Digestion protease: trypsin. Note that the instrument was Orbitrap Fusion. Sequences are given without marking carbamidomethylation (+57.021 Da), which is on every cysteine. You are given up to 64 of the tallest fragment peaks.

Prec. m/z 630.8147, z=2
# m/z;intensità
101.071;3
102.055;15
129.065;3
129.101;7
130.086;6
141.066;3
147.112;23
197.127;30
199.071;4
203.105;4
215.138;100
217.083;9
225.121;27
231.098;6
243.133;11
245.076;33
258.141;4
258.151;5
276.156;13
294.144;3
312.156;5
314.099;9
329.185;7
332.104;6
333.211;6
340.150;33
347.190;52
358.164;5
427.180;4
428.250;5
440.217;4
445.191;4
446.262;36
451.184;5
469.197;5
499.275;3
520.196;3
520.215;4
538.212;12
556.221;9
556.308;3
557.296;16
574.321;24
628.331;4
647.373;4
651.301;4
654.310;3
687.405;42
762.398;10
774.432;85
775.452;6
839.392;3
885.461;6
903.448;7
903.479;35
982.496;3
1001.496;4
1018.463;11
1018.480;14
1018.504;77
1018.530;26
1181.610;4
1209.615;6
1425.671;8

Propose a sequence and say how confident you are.
ELDESLQVAEK (99%)

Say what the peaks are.
215.138 a2 | 774.432 y7 | 1018.504 y9 | 347.190 y3 | 687.405 y6 | 446.262 y4 | 903.479 y8 | 340.150 b3-H2O | 245.076 internal DE | 225.121 b2-H2O | 574.321 y5 | 147.112 y1 | 557.296 y5-NH3 | 102.055 a1 | 276.156 y2 | 243.133 b2 | 556.221 b5-H2O | 217.083 internal ES | 329.185 y3-H2O | 129.101 y1-H2O | 885.461 y8-H2O | 130.086 y1-NH3 | 358.164 b3 | 469.197 b4-H2O | 428.250 y4-H2O | 445.191 internal LDES | 258.141 y2-H2O | 199.071 internal ES-H2O | 101.071 Imm-Q | 556.308 y5-H2O

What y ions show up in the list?
y1, y2, y3, y4, y5, y6, y7, y8 and y9.

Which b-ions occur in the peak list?
b2 and b3.

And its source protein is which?
Clusterin (CLU, A0A6D2WXD2, Pan troglodytes), residues 326 to 336.

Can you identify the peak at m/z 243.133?
At m/z 243.133 the ion is b2, which denotes the first 2 residues (EL), charge 1+.